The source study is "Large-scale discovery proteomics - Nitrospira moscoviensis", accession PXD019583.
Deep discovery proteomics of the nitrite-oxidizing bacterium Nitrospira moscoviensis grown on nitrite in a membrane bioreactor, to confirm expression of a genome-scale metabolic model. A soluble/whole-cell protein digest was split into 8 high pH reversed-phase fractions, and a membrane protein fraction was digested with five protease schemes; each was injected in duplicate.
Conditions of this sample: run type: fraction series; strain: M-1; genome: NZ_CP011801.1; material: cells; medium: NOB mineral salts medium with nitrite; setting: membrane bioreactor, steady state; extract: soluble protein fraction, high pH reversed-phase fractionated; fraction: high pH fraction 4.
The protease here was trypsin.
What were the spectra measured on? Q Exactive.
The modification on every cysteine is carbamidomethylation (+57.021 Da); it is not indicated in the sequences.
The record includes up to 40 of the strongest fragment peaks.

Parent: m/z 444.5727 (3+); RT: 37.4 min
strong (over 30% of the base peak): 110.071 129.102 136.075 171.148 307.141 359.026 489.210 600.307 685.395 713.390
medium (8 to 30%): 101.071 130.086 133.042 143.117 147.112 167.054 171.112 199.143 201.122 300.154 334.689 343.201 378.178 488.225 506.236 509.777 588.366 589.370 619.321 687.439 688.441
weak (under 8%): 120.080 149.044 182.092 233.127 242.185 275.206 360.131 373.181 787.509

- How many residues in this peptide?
  11 amino acid residues.

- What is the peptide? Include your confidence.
  1. TDRLNLLQACK	99%

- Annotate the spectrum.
  101.071 Q immonium; 129.102 y(1)-18; 130.086 y(1)-17; 133.042 C(cam) immonium; 147.112 y(1); 307.141 y(2); 360.131 internal-QAC; 373.181 b(3); 378.178 y(3); 488.225 y(4)-18; 489.210 y(4)-17; 506.236 y(4); 600.307 b(5); 619.321 y(5); 685.395 a(6); 713.390 b(6)

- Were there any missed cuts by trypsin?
  missed=1; after R3.

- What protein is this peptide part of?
  DUF1015 domain-containing protein (NITMOv2_3738, A0A0K2GH05), residues 140 to 150.